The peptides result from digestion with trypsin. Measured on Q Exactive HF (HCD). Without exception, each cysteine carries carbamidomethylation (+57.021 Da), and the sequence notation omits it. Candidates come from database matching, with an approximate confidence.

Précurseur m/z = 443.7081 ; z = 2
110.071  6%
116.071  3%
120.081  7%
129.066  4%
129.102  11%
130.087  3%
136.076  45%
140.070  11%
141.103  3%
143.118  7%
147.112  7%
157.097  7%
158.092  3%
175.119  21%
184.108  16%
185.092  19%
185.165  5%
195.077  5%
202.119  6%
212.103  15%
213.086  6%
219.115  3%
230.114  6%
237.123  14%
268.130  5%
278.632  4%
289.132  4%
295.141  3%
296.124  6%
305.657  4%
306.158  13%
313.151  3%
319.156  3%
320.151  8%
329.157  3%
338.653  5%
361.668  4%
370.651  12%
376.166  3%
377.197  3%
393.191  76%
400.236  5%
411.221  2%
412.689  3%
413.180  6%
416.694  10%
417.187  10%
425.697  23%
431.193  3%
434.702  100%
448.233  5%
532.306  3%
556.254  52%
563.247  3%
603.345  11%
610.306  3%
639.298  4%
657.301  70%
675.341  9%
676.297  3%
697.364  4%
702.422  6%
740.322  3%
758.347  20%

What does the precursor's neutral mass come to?
First m/z − 1.00728, then × 2: 885.402 Da.

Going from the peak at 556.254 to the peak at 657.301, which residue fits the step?
Subtraction gives 101.047, which matches the residue mass of threonine (T) (101.048).

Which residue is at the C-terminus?
Arginine, R.

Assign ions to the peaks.
y1 (175.119), y2 (306.158), y3 (393.191), y4 (556.254), y4++ (278.632), y5 (657.301), y5++ (329.157), y6 (758.347), b2 (230.114), y1-NH3 (158.092), y2-NH3 (289.132), y3-NH3 (376.166), y5-H2O (639.298), y5-H2O++ (320.151), b2-H2O (212.103), b2-NH3 (213.086), b3-H2O (313.151), b5-H2O (563.247), a2 (202.119), p-H2O++ (434.702), immonium Y (136.076)

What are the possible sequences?
QTTYSMR (prob. 99%)